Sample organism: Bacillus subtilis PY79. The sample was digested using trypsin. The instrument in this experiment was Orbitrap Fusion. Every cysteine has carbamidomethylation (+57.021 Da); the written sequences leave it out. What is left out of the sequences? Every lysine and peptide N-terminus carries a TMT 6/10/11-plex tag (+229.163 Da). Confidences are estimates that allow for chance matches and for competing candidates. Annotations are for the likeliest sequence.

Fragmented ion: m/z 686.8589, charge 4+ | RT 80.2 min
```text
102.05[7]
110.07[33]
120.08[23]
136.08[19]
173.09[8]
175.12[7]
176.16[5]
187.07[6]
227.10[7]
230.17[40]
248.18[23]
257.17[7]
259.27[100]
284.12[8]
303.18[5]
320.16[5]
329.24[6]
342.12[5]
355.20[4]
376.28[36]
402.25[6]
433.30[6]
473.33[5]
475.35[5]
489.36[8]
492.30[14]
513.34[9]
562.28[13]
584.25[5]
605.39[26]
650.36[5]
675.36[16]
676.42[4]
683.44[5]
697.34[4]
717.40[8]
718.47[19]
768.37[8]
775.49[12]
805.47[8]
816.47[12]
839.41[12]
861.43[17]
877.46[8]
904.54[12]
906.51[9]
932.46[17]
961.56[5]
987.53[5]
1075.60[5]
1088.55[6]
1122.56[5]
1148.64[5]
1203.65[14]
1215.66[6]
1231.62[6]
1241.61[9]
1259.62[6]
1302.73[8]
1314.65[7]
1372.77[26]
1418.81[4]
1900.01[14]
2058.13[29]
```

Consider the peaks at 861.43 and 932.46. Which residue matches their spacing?
Observed 71.03, residue mass 71.04, matched to alanine (A).

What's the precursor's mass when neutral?
2743.406 Da, found by subtracting 1.00728 from the m/z and multiplying the difference by 4.

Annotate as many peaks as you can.
y1+ +R at 175.12 | y3+ +AG at 303.18 | y4+ +V at 402.25 | y5+ +C at 562.28 | y6+ +L at 675.36 | y8+ +GE at 861.43 | y9+ +A at 932.46 | y11+ +GV at 1088.55 | y13+ +PE at 1314.65 | b1+ +V at 329.24 | b2+ +Y at 492.30 | b3+ +I at 605.39 | b4+ +L at 718.47 | b5+ +G at 775.49 | b6+ +E at 904.54 | b7+ +G at 961.56 | b8+ +N at 1075.60 | b9+ +Q at 1203.65 | b10+ +V at 1302.73 | PEG internal at 284.12 | immonium E at 102.05 | immonium Y at 136.08 | intact tag at 230.17

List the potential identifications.
VYILGEGNQVQPEGVAGELCVAGR (99%)

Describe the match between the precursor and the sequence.
The calculated value is m/z 686.8614, and the resulting error is -3.7 ppm.

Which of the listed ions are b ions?
b1, b2, b3, b4, b5, b6, b7, b8, b9 and b10.

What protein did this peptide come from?
Surfactin synthase subunit 1 (srfAA, P27206), residues 2860 to 2883 (not unique: other genes encoding it, 1).